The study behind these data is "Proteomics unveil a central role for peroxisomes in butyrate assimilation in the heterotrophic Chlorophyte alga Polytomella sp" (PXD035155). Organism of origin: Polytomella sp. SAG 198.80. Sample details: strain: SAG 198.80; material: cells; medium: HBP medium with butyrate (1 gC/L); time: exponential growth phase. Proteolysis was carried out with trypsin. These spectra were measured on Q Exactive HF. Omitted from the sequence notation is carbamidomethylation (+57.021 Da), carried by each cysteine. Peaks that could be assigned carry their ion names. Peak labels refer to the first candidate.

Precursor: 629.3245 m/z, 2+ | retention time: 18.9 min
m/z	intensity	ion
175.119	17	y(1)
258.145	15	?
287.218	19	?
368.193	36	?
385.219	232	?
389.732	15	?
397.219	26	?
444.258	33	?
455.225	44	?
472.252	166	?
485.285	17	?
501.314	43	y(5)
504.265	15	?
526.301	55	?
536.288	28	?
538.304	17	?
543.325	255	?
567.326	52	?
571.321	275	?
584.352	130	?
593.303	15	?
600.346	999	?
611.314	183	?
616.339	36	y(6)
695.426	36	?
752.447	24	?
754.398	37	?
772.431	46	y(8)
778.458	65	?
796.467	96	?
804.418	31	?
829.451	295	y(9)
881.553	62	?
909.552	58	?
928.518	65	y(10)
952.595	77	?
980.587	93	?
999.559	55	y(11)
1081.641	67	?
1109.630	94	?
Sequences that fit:
1. EEAVGGVDAALAR [0.90]
Formula: C52H88N16O20; Theoretical neutral mass: 1256.6361 Da; Backbone bonds with an ion: 7 of 12; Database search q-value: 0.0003; Observed mass: 1256.634 Da
Probably mixed in: RLNTPLTLAEK (2+), giving b(4) 485.285, b(7) 796.467, b(8) 909.552, b(9) 980.587, b(10) 1109.630